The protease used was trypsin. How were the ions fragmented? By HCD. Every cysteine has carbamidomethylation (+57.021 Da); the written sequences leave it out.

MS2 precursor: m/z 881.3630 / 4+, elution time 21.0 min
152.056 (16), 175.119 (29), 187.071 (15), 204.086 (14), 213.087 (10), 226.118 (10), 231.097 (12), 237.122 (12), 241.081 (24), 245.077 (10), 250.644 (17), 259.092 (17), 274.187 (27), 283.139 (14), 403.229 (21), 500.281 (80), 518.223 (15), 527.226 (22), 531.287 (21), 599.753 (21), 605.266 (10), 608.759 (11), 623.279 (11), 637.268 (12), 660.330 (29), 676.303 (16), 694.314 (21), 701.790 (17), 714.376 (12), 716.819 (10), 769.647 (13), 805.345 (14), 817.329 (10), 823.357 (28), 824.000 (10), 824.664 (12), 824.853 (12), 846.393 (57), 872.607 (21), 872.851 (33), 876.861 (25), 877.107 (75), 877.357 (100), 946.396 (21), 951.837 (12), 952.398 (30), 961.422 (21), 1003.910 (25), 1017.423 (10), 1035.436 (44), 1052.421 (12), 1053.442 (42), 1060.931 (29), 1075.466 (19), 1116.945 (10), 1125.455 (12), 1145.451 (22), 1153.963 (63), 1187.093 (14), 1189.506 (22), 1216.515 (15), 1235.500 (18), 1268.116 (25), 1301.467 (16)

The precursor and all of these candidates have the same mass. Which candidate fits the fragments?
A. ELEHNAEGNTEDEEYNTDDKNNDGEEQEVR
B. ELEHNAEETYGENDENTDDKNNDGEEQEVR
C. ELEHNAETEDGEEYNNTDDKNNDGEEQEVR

B, namely ELEHNAEETYGENDENTDDKNNDGEEQEVR.

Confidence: 98%
Peak assignments:
175.119 y1+
187.071 int GE
213.087 int ET-H2O
231.097 int ET
241.081 int EE-H2O
245.077 int DE
259.092 int EE
274.187 y2+
403.229 y3+
518.223 b9-H2O++
527.226 b9++
531.287 y4+
599.753 b10-H2O++
605.266 b5-H2O+
608.759 b10++
623.279 b5+
637.268 b11++
660.330 y5+
676.303 b6-H2O+
694.314 b6+
701.790 b12++
716.819 y12++
769.647 y20+++
805.345 b7-H2O+
823.357 b7+
824.000 y21+++
824.853 y14++
846.393 y7+
876.861 parent-H2O++++
877.107 parent-NH3++++
877.357 parent-NH3++++ 13C
946.396 y16++
952.398 b8+
961.422 y8+
1003.910 y17++
1035.436 b9-H2O+
1052.421 y18-NH3++
1053.442 b9+
1060.931 y18++
1075.466 y9+
1116.945 y19-NH3++
1125.455 y19++
1145.451 y20-NH3++
1153.963 y20++
1189.506 y10+
1216.515 b10+
1235.500 y21++